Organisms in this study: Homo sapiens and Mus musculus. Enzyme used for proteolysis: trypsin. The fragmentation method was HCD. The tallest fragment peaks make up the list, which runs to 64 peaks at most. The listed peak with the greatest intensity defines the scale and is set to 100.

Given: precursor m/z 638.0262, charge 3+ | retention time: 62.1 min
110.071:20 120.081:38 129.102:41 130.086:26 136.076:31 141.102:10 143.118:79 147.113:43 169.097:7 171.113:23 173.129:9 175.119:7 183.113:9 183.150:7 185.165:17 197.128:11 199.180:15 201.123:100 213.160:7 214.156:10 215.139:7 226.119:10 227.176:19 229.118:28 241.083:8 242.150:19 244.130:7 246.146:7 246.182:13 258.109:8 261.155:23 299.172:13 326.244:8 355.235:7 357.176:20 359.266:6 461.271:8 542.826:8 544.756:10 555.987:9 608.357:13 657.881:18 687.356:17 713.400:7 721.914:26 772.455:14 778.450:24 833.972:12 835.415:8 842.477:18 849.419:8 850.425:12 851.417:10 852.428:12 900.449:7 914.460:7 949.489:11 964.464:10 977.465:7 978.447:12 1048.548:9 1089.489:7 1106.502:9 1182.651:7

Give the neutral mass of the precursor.
From (m/z − 1.00728) × 3 we get 1911.057 Da.

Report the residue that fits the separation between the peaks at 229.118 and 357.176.
A residue mass of 128.059, that of glutamine (Q), matches the observed gap of 128.058.

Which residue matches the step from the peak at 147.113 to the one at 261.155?
Gap: 114.042 | Match: asparagine (N) | Residue mass: 114.043

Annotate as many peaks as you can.
y1 = 147.11; y2 = 261.16; y4 = 461.27; y7 = 772.46; y10++ = 542.83; y12++ = 657.88; y13++ = 721.91; y14++ = 778.45; y15++ = 842.48; b2 = 229.12; b3 = 357.18; y1-H2O = 129.10; y1-NH3 = 130.09; y2-NH3 = 244.13; y13-NH3++ = 713.40; y15-NH3++ = 833.97; a2 = 201.12; int(IQI) = 355.24

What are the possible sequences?
- DIQIQVMGRVPTISINK | 99%
Likely co-fragmented peptide: LLVVYPWTQR/2 at m/z 637.87, with y1 = 175.12; b2 = 227.18; b3 = 326.24; y5 = 687.36; y6 = 850.43; y7 = 949.49